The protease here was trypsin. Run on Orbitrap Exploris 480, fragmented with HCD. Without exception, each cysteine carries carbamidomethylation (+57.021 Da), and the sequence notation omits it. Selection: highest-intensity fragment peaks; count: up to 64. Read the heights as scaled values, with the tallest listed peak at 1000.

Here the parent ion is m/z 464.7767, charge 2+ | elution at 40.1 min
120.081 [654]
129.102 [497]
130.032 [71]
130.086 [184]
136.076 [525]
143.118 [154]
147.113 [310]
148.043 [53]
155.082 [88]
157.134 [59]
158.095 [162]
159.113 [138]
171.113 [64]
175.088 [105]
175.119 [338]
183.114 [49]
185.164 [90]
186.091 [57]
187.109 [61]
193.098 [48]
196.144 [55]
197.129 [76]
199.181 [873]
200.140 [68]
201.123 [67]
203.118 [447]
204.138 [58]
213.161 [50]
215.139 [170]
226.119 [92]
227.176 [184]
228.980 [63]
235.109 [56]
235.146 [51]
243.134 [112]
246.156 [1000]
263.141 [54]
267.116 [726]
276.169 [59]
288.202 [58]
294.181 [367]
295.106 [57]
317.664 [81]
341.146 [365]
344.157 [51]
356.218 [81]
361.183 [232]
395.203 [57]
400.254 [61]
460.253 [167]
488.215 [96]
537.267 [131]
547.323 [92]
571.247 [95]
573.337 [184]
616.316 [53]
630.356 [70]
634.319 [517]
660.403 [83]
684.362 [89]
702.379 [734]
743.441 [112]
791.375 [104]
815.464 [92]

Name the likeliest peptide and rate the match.
LIEIVDAR
Confidence: 99%

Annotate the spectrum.
| m/z | ion |
|---|---|
| 175.12 | y1 |
| 199.18 | a2 |
| 227.18 | b2 |
| 246.16 | y2 |
| 344.16 | y3-NH3 |
| 356.22 | b3 |
| 361.18 | y3 |
| 460.25 | y4 |
| 573.34 | y5 |
| 684.36 | y6-H2O |
| 702.38 | y6 |
| 815.46 | y7 |

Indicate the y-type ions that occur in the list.
y1, y2, y3, y4, y5, y6 and y7.

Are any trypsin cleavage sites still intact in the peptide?
Zero missed sites.

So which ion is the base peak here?
Assignment for m/z 246.156: y2, i.e. the last 2 residues (AR), charge 1+.